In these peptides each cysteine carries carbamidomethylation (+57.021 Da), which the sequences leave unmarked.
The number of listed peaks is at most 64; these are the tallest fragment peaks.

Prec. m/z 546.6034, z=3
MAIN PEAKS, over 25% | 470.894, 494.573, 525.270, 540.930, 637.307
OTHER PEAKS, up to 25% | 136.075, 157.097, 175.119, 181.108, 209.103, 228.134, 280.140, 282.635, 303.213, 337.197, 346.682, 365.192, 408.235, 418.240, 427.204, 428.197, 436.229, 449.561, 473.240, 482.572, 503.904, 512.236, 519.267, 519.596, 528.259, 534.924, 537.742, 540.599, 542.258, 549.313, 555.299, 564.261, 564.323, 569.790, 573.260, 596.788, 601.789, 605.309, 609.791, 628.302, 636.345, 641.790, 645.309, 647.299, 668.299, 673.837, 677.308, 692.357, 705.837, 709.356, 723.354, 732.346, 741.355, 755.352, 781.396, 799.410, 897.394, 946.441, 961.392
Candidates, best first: unknown
Neutral mass: 1636.788 Da

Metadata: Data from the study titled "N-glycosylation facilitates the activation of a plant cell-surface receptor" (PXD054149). The analysed material came from Arabidopsis thaliana. Sample conditions: material: seedlings, MIK2-HA gel band; genotype: 35S::MIK2-HA overexpression; time: 2 weeks; medium: 1/2 MS plates; extract: anti-HA immunoprecipitation, in-gel trypsin digest. Protease used: trypsin. For these measurements the instrument was Orbitrap Fusion Lumos and fragmentation was done by HCD.